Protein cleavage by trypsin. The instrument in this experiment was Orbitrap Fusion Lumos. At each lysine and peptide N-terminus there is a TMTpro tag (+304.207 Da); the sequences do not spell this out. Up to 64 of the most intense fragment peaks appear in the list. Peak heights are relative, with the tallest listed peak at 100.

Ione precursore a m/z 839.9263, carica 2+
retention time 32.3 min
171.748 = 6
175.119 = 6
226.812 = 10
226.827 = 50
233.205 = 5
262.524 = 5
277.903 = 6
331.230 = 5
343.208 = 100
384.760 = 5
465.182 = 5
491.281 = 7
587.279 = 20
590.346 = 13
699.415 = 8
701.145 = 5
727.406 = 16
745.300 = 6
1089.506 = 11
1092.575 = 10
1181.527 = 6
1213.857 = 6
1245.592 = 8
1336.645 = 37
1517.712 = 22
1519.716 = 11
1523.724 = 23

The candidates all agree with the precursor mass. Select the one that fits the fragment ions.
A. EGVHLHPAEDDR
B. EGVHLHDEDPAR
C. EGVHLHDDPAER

Answer: B
How many b and y ions does each candidate match? 6 for A, 10 for B and 8 for C.

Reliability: confident
Assigned peaks: 175.119 [y1+], 343.208 [y3+], 587.279 [y5+], 1089.506 [y9+], 1245.592 [y11+], 491.281 [b2+], 590.346 [b3+], 727.406 [b4+], 1092.575 [b7+], 1336.645 [b9+], 699.415 [a4+]